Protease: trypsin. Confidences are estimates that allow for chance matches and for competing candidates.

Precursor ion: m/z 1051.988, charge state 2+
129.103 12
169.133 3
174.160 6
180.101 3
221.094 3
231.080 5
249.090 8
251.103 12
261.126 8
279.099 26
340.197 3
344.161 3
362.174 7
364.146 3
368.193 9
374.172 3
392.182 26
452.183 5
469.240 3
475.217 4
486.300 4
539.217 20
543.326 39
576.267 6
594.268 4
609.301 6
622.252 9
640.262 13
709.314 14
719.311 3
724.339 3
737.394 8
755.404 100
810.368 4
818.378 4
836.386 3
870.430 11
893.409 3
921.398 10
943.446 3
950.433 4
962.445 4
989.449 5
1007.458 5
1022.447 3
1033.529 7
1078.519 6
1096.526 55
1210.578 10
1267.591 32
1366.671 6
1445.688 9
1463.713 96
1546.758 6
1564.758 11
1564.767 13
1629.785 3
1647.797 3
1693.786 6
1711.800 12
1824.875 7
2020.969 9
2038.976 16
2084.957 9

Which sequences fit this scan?
DYIM(ox)TPVGNPEDPDGPNKK
Probability correct: 99%
Not ruled out: none close

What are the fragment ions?
129.103: y1-H2O, 221.094: int(M(ox)T-CO), 231.080: int(M(ox)T-H2O), 249.090: int(M(ox)T), 251.103: a2, 261.126: int(IM(ox)), 279.099: b2, 340.197: int(PNK), 362.174: int(IM(ox)T), 368.193: int(PVGN), 374.172: b3-H2O, 392.182: b3, 475.217: b4-CH4SO, 486.300: y4, 539.217: b4, 543.326: y5, 576.267: b5-CH4SO, 609.301: int(PDGPNK), 622.252: b5-H2O, 640.262: b5, 719.311: b6-H2O, 737.394: y7-H2O, 755.404: y7, 818.378: b7-H2O, 836.386: b7, 870.430: y8, 893.409: b8, 943.446: b9-CH4SO, 989.449: b9-H2O, 1007.458: b9, 1078.519: y10-H2O, 1096.526: y10, 1210.578: y11, 1267.591: y12, 1366.671: y13, 1445.688: y14-H2O, 1463.713: y14, 1546.758: y15-H2O, 1564.758: y15, 1647.797: y16-CH4SO, 1693.786: y16-H2O, 1711.800: y16, 1824.875: y17

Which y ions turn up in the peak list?
y4, y5, y7, y8, y10, y11, y12, y13, y14, y15, y16 and y17.

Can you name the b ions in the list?
b2, b3, b4, b5, b7, b8 and b9.

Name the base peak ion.
The peak at m/z 755.404 is assigned to y7, which represents the last 7 residues (PDGPNKK), charge 1+.

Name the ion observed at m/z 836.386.
You are looking at b7 at m/z 836.386, which corresponds to the first 7 residues (DYIMTPV), charge 1+.